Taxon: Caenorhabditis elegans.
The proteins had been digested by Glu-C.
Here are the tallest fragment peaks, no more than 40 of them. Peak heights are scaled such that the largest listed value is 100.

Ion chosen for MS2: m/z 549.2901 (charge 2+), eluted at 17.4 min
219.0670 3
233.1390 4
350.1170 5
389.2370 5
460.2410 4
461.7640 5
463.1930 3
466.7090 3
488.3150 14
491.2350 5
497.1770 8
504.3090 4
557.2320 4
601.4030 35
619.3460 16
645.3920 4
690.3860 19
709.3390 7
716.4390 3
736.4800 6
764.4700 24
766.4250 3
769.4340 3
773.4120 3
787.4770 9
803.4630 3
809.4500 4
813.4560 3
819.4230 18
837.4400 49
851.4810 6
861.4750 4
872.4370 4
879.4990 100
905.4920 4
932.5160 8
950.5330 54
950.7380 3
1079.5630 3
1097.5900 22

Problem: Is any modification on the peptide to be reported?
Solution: No, none to report.

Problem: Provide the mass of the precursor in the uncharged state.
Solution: 1096.566 Da, where the mass equals 2 times (m/z − 1.00728).

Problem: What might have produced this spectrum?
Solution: FLKVLYDAE
Confidence: 90%

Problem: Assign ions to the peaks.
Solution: y(6) at 709.3390; y(7) +K at 837.4400; b(4) at 488.3150; b(5) +L at 601.4030; b(6) +Y at 764.4700; b(7) +D at 879.4990; b(8) +A at 950.5330; y(7)-H2O at 819.4230; b(7)-H2O at 861.4750; b(8)-H2O at 932.5160; precursor at 1097.5900